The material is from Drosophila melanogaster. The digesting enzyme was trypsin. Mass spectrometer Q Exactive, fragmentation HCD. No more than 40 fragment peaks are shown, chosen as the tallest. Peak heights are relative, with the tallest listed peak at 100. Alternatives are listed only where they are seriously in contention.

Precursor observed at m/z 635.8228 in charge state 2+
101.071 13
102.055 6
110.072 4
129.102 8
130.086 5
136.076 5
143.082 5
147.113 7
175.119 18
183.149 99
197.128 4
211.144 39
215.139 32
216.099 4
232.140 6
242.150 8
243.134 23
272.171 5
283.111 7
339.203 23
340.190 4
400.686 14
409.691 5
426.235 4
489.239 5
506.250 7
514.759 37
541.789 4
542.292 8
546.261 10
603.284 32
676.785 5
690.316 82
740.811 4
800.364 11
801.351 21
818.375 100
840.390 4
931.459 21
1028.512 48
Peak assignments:
101.071 imm. Q
102.055 imm. E
175.119 y1
183.149 int PI-CO
211.144 int PI
215.139 a2
216.099 int QS
242.150 int IQ
243.134 b2
339.203 int PIQ
340.190 b3
400.686 y8-H2O 2+
409.691 y8 2+
426.235 int PIQS
489.239 y4
506.250 y10-NH3 2+
514.759 y10 2+
546.261 y5
603.284 y6
690.316 y7
800.364 y8-H2O
801.351 y8-NH3
818.375 y8
931.459 y9
1028.512 y10
Possible peptides:
* LEPIQSGGGQER | 0.99
Theoretical neutral mass: 1269.6313 Da
Mass error: -0.2 ppm
Explained intensity: 89%
Bond coverage: 8 of 11
Stretches of unproven order: L1-E2, G9-E11